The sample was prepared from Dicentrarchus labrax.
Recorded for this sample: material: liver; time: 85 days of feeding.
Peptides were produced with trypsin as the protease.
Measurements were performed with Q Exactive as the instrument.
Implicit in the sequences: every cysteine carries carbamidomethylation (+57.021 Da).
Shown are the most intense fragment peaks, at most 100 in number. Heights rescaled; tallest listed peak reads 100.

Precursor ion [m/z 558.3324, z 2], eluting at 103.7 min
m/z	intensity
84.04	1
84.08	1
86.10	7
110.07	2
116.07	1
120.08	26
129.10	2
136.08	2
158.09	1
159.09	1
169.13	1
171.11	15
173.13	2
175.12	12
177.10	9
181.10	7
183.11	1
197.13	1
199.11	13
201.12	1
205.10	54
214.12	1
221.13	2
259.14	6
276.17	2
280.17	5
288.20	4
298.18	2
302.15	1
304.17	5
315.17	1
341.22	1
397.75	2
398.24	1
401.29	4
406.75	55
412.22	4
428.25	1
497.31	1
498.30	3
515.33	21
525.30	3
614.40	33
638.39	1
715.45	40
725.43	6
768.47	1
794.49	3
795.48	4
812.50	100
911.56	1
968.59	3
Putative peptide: FGVPTVNLLR
Estimated confidence: 99%
Modified residues: none; Molecular formula: C52H86N14O13; Theoretical neutral mass: 1114.6499 Da; Precursor mass error: +0.3 ppm; Intensity explained: 94%; Backbone bonds with an ion: 9 of 9; Protein: glucuronosyltransferase (LOC127363941, A0A8P4GFE8); Protein positions: 199-208; Species: Dicentrarchus labrax; Order not fixed by the main ion series: none
Annotation: y1 175.12 | y2 288.20 | y3 401.29 | y4 515.33 | y5 614.40 | y6 715.45 | y7 812.50 | y7++ 406.75 | y8 911.56 | y9 968.59 | b2 205.10 | b3 304.17 | y1-NH3 158.09 | y4-NH3 498.30 | y7-H2O 794.49 | y7-NH3 795.48 | y7-H2O++ 397.75 | y7-NH3++ 398.24 | a2 177.10 | a3 276.17 | int. VP-CO 169.13 | int. PT-CO 171.11 | int. TV-CO 173.13 | int. PT-H2O 181.10 | int. TV-H2O 183.11 | int. VP 197.13 | int. PT 199.11 | int. TV 201.12 | int. VN 214.12 | int. VPT-H2O 280.17 | int. VPT 298.18 | int. TVN 315.17 | int. NLL 341.22 | int. PTVN 412.22 | int. TVNL 428.25 | int. PTVNL 525.30 | int. PTVNLL 638.39 | Imm-L/I 86.10 | Imm-F 120.08